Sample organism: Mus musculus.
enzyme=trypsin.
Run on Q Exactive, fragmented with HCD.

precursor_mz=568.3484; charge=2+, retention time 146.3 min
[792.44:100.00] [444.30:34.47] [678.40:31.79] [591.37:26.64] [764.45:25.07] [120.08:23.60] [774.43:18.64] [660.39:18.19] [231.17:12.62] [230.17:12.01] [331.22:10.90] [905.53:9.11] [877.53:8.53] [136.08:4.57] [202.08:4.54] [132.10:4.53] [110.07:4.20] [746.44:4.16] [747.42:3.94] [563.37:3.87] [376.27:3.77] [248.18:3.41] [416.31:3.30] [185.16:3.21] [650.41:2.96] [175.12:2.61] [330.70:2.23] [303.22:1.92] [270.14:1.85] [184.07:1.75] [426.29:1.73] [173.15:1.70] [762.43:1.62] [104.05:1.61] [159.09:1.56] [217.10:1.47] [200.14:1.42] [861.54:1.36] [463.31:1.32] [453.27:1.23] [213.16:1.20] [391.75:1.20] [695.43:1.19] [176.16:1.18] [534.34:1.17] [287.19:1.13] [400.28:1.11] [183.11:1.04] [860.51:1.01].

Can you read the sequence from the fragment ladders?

Since the precursor at m/z 568.3484 has charge 2+, its neutral mass is 1134.682 Da.

Reading the b ions from the N-terminus, with a proton (1.007) as the start:
b1 331.22: +330.21 = T with the terminal +229.16
b2 444.30: +113.08 = L/I
b3 591.37: +147.07 = F
b4 678.40: +87.03 = S
b5 792.44: +114.04 = N
b6 905.53: +113.09 = L/I
Between the last b ion and the whole peptide (MH+ - H2O): 212.15 = tentatively L/I + V, order unknown

So far the sequence reads [TMT6plex]-TLFSNL<212.15>, with masses in place of the unread parts. Read L as L or I.

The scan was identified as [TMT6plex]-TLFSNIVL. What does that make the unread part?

The gap of 212.15 is VL, calculated 212.152.
Whole peptide: calculated 1134.685 Da, measured 1134.682.

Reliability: very high
Ion assignments: 120.08 imm(F); 132.10 y1; 184.07 int. SN-H2O; 202.08 int. SN; 213.16 y2-H2O; 230.17 intact tag; 231.17 y2; 303.22 a1; 331.22 b1; 416.31 a2; 426.29 b2-H2O; 444.30 b2; 563.37 a3; 591.37 b3; 650.41 a4; 660.39 b4-H2O; 678.40 b4; 764.45 a5; 774.43 b5-H2O; 792.44 b5; 877.53 a6; 905.53 b6